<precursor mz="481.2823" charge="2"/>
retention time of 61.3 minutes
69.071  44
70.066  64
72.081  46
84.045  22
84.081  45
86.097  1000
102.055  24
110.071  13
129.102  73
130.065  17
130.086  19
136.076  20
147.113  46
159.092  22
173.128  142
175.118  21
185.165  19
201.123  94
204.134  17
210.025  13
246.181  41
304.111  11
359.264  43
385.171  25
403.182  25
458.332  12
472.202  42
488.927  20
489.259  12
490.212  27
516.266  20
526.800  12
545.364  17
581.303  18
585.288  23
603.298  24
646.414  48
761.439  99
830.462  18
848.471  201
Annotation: 86.097 (immonium L/I) | 173.128 (a2+) | 761.439 (y7+) | 201.123 (b2+) | 129.102 (y1-H2O+) | 646.414 (y6+) | 147.113 (y1+) | 72.081 (immonium V) | 84.081 (immonium K-NH3) | 359.264 (y3+) | 403.182 (b4+) | 385.171 (b4-H2O+) | 603.298 (b6+) | 585.288 (b6-H2O+) | 516.266 (b5+) | 130.086 (y1-NH3+)
Putative peptide: SIDSLSVLK
Certainty: 80%
Other possibilities: ISDSLSVLK (confidence 20%)
Two adjacent residues could be the other way round.
Neutral mass: 960.550 Da

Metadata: Species in the dataset: Homo sapiens and Mus musculus. Proteolysis was carried out with trypsin. The instrument was Q Exactive.